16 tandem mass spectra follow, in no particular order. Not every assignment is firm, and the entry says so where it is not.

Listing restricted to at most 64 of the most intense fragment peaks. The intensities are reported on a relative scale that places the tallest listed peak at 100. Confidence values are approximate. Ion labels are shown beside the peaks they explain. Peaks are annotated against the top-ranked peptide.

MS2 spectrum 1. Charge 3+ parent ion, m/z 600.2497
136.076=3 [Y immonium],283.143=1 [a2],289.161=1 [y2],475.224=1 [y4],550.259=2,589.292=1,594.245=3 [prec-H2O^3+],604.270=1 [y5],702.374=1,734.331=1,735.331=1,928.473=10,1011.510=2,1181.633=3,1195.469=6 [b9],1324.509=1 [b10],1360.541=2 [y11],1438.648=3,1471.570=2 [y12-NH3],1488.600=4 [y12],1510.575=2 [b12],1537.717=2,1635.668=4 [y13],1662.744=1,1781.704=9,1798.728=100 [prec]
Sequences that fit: {"YFQFQEEGKEGENR, carrying a calcium ion in place of two protons (+37.947 Da) at an undetermined site": "about even, 40%", "anything else": "about even, 60%"}

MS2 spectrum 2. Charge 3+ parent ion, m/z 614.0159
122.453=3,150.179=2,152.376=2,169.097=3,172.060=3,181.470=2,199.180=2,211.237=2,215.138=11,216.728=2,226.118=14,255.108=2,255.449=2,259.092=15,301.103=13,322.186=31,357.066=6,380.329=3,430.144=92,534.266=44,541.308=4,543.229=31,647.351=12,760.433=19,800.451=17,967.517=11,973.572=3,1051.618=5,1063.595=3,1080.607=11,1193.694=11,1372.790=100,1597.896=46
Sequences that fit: unidentified

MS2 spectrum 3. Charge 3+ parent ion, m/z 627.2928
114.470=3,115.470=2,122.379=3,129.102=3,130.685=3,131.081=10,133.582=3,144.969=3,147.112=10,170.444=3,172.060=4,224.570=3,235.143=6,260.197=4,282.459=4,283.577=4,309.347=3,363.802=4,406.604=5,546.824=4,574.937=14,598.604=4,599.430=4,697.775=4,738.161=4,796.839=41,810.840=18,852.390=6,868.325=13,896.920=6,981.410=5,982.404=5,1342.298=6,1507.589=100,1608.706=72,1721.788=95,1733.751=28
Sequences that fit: no confident match

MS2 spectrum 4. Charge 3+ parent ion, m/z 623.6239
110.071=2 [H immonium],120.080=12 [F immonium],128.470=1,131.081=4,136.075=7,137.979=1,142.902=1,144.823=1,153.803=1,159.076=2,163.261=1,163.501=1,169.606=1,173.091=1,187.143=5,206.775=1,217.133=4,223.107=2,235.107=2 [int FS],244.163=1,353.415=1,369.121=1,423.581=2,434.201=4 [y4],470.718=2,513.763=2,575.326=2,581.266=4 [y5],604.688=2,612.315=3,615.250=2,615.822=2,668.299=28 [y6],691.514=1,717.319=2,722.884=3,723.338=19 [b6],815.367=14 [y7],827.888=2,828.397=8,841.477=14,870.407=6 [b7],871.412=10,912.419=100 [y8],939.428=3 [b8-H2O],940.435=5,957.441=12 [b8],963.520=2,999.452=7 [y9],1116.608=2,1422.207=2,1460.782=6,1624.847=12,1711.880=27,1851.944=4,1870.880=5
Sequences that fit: {"LHTQDQFSPFSFS[Formyl]SGR": "less likely, 20%", "LHTQDQFSPFSFSS[Formyl]GR": "less likely, 20%", "anything else": "about even, 60%"}

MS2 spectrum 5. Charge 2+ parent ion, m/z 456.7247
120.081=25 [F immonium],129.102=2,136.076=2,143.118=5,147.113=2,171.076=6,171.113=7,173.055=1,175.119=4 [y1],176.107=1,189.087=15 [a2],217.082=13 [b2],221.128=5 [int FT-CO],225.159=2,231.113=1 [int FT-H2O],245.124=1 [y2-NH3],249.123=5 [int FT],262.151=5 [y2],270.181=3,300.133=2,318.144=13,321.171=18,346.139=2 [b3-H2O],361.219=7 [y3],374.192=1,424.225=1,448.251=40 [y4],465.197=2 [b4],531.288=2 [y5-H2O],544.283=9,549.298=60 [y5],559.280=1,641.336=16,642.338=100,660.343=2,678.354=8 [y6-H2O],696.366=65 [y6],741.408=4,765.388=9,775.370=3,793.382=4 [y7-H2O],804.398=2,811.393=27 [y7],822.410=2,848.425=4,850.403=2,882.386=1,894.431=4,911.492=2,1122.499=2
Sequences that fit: {"TS[Formyl]FTSVSR": "highly likely, 90%"}

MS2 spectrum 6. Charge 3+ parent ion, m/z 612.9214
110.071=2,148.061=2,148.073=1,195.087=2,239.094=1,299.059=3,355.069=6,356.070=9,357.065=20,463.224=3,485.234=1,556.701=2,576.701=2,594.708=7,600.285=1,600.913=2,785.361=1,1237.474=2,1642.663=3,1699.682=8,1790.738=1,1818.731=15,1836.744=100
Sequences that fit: no peptide assigned

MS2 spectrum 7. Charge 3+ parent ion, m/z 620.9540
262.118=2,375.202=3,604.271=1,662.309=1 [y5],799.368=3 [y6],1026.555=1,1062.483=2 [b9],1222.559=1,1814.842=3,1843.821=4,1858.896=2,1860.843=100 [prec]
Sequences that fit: {"RFDSELS[Formyl]QAHEETQR": "less likely, 15%", "RFDS[Formyl]ELSQAHEETQR": "less likely, 15%", "[Formyl]-RFDSELSQAHEETQR": "less likely, 5%", "anything else": "more likely than not, 65%"}

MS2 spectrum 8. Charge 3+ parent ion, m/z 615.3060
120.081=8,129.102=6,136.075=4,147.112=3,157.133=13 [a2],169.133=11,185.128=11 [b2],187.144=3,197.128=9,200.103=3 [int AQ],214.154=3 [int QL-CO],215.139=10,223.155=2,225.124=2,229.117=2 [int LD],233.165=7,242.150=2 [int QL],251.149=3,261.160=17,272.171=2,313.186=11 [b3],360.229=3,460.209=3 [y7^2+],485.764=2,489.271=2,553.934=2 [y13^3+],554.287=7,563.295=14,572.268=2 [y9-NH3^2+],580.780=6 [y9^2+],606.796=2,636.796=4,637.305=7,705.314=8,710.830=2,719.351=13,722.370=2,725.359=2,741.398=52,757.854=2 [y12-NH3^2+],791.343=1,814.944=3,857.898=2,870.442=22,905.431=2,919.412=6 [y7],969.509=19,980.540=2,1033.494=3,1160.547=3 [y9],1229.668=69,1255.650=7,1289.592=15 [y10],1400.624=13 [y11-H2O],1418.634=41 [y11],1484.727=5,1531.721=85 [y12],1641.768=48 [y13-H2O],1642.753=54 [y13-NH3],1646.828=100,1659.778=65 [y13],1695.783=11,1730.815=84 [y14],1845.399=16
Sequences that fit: {"IAQLEEQLDNET[Formyl]KER": "more likely than not, 80%", "anything else": "less likely, 20%"}

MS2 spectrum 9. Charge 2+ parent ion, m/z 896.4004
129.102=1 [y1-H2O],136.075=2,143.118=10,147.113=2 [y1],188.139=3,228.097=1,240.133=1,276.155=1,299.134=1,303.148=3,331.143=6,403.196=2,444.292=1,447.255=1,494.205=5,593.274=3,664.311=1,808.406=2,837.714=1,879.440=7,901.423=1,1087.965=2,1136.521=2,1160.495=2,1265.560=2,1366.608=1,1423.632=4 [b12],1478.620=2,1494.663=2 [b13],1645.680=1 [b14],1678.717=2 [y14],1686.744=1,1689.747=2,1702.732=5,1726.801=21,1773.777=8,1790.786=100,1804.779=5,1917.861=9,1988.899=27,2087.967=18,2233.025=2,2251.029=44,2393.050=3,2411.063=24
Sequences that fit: {"LTEMETMQSQLMAEK and a sodium ion in place of a proton (+21.982 Da), position not fixed by the fragments": "less likely, 30%", "anything else": "more likely than not, 70%"}

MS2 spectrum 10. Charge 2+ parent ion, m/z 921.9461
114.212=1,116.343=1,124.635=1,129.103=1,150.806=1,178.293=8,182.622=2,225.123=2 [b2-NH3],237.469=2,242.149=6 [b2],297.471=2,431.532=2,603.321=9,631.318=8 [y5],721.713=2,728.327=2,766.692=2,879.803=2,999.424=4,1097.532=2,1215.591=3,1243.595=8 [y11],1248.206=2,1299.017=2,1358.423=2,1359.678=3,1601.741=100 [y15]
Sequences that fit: {"LQPSSSPETGLDPFPS[Formyl]R": "less likely, 25%", "anything else": "more likely than not, 75%"}

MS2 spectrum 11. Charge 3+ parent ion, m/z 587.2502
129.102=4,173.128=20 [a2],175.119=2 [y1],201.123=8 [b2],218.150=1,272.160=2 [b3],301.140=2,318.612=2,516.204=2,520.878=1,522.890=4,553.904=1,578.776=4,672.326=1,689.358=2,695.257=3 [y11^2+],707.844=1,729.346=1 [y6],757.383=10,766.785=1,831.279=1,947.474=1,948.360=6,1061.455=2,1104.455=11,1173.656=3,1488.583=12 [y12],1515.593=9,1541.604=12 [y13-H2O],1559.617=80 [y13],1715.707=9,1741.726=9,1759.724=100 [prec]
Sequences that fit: {"TVAVYSEQDTGQMHR with a calcium ion in place of two protons (+37.947 Da); the site is not settled": "about even, 40%", "anything else": "about even, 60%"}

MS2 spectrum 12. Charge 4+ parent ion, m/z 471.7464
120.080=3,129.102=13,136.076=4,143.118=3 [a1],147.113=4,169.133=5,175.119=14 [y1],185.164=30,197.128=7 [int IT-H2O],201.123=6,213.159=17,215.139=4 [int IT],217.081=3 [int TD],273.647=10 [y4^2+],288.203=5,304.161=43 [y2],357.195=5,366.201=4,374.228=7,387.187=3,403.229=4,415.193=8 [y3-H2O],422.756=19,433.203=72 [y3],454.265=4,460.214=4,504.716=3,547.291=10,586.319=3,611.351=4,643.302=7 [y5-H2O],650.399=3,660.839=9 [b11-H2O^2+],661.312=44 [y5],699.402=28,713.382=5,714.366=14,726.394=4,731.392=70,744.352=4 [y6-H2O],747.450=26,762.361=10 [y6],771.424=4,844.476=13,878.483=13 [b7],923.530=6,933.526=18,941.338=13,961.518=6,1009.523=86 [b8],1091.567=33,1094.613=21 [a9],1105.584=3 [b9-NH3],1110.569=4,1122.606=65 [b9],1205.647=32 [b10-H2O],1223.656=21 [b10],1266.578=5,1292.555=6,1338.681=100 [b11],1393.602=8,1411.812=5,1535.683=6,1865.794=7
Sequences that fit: {"[Carbamidomethyl]-LKNKHEAMITDLEER": "more likely than not, 65%", "anything else": "less likely, 35%"}

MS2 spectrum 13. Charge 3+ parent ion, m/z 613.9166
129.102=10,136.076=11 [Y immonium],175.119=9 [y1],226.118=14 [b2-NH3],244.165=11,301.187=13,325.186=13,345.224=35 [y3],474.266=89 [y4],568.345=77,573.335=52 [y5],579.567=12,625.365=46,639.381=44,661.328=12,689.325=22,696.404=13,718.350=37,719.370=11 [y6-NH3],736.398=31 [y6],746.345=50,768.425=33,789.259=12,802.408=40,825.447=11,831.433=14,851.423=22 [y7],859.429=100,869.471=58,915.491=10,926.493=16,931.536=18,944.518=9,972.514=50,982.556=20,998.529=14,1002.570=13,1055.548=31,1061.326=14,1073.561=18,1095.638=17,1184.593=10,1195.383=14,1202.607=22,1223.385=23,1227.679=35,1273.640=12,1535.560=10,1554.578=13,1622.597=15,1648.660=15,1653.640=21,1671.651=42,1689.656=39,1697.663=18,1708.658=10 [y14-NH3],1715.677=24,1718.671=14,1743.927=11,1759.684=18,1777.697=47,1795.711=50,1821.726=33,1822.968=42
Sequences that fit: {"NKDQGTYEDYVEGLR + an iron(III) ion in place of three protons (+52.911 Da) (site open)": "about even, 40%", "anything else": "about even, 60%"}

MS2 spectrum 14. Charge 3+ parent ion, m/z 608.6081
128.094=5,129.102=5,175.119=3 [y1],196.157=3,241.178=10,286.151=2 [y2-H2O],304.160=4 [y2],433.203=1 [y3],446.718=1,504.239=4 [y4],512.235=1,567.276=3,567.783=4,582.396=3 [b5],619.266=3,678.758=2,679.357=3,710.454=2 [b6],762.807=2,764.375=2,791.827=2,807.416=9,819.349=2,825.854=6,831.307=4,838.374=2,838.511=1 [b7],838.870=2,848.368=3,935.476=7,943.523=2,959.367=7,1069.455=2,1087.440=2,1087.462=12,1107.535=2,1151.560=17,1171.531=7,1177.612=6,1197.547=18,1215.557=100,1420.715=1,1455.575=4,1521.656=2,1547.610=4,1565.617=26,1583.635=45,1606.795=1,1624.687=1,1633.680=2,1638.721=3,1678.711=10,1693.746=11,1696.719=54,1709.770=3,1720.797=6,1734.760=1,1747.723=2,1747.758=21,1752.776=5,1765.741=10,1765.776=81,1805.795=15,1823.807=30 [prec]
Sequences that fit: {"KIQVLQQQADDAEER with an iron(III) ion in place of three protons (+52.911 Da); the site is not settled": "about even, 40%", "anything else": "about even, 60%"}

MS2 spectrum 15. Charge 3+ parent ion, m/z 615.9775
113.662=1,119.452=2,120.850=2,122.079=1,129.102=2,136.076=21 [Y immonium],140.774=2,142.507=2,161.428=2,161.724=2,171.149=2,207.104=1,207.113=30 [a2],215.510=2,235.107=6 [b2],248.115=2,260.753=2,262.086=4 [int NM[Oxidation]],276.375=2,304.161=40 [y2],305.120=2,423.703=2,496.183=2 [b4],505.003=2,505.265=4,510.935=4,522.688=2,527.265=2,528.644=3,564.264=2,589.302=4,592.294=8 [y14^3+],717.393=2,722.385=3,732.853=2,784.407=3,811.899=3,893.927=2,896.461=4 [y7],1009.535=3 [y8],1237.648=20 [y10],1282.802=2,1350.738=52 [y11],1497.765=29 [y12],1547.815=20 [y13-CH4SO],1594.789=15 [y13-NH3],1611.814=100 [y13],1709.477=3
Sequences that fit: {"AYNM[Oxidation]LDIIHAVID[Carbamidomethyl]ER": "about even, 45%", "AYNM[Oxidation]LDIIH[Carbamidomethyl]AVIDER": "less likely, 25%", "anything else": "less likely, 30%"}

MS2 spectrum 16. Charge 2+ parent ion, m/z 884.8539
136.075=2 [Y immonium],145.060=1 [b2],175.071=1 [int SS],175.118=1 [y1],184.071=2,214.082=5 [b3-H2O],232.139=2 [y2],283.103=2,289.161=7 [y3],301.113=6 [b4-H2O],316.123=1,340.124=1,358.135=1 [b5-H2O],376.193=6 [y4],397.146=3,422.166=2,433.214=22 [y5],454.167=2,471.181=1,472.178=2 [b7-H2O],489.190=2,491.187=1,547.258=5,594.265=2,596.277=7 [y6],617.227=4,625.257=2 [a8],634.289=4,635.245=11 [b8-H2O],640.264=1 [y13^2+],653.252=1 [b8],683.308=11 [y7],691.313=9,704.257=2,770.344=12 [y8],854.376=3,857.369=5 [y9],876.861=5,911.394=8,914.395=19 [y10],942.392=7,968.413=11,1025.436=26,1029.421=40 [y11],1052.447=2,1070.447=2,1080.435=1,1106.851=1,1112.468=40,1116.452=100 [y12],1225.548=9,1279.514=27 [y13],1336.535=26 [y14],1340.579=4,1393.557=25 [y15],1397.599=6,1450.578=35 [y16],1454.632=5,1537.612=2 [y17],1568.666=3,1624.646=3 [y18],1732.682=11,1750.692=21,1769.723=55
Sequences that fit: {"GSSSGGGYSS[Formyl]GSSSYGSGGR": "highly likely, 90%"}

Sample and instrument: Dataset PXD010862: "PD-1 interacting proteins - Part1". Organism of origin: Mus musculus. The study identifies proteins interacting with the coinhibitory receptor PD-1 in primary mouse CD4+ effector T cells by affinity purification of endogenously Twin-Strep-tagged PD-1 followed by mass spectrometry. Cells from PD-1-OST knock-in mice and from wild-type control mice were left unstimulated or treated with pervanadate for 2, 5 or 15 min, in three independent biological replicates. The digest was prepared with trypsin. Note that the instrument was Orbitrap Fusion Lumos. The software merged each recognised isotope cluster into one peak at charge 1.